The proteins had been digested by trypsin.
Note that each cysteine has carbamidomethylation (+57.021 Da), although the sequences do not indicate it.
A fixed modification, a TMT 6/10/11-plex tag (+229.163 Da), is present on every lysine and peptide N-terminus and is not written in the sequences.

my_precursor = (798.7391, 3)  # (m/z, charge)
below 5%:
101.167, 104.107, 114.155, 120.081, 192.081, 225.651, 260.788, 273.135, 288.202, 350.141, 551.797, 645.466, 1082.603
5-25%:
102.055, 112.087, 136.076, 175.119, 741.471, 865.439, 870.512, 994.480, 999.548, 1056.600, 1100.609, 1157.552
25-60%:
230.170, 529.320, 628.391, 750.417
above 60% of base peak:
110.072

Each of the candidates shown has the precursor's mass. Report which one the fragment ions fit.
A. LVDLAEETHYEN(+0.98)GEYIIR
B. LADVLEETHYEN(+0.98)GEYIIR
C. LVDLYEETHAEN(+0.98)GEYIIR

B - LADVLEETHYEN(+0.98)GEYIIR.

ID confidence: 99%
Matched peaks: 102.055 immonium E, 110.072 immonium H, 112.087 immonium R-NH3, 136.076 immonium Y, 175.119 y1, 230.170 whole tag, 288.202 y2, 529.320 b3, 628.391 b4, 741.471 b5, 750.417 y6, 865.439 y7, 870.512 b6, 994.480 y8, 999.548 b7, 1082.603 b8-H2O, 1100.609 b8, 1157.552 y9